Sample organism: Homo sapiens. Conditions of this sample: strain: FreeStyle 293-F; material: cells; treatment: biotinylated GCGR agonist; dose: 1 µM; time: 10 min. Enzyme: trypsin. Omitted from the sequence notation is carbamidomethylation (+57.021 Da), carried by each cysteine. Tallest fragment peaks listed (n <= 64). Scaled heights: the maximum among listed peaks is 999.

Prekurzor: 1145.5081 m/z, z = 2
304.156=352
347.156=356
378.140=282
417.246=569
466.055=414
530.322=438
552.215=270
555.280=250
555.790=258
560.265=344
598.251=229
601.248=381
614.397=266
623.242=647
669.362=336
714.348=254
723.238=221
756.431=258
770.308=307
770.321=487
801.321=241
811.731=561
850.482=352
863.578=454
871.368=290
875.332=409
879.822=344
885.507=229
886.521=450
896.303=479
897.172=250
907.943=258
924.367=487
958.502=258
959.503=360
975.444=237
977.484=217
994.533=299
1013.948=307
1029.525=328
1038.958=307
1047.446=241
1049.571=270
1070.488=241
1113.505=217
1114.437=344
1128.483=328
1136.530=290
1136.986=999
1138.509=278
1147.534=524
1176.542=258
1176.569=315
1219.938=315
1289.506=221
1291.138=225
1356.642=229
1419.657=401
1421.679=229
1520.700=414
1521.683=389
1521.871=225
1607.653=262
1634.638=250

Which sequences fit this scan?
{"LCYDAFTENM(+15.99)AGENQLLER": "confident"}

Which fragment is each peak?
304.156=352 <y(2)>
347.156=356 <unknown>
378.140=282 <unknown>
417.246=569 <y(3)>
466.055=414 <unknown>
530.322=438 <y(4)>
552.215=270 <b(4)>
555.280=250 <unknown>
555.790=258 <unknown>
560.265=344 <unknown>
598.251=229 <unknown>
601.248=381 <unknown>
614.397=266 <unknown>
623.242=647 <b(5)>
669.362=336 <unknown>
714.348=254 <unknown>
723.238=221 <unknown>
756.431=258 <unknown>
770.308=307 <unknown>
770.321=487 <b(6)>
801.321=241 <unknown>
811.731=561 <unknown>
850.482=352 <unknown>
863.578=454 <unknown>
871.368=290 <b(7)>
875.332=409 <unknown>
879.822=344 <unknown>
885.507=229 <unknown>
886.521=450 <unknown>
896.303=479 <unknown>
897.172=250 <unknown>
907.943=258 <unknown>
924.367=487 <unknown>
958.502=258 <y(8)>
959.503=360 <unknown>
975.444=237 <unknown>
977.484=217 <unknown>
994.533=299 <unknown>
1013.948=307 <unknown>
1029.525=328 <y(9)>
1038.958=307 <unknown>
1047.446=241 <unknown>
1049.571=270 <unknown>
1070.488=241 <unknown>
1113.505=217 <precursor-CH4SO^2>
1114.437=344 <b(9)>
1128.483=328 <unknown>
1136.530=290 <unknown>
1136.986=999 <precursor-NH3^2>
1138.509=278 <unknown>
1147.534=524 <unknown>
1176.542=258 <unknown>
1176.569=315 <y(10)>
1219.938=315 <unknown>
1289.506=221 <unknown>
1291.138=225 <unknown>
1356.642=229 <unknown>
1419.657=401 <y(12)>
1421.679=229 <unknown>
1520.700=414 <y(13)>
1521.683=389 <unknown>
1521.871=225 <unknown>
1607.653=262 <unknown>
1634.638=250 <unknown>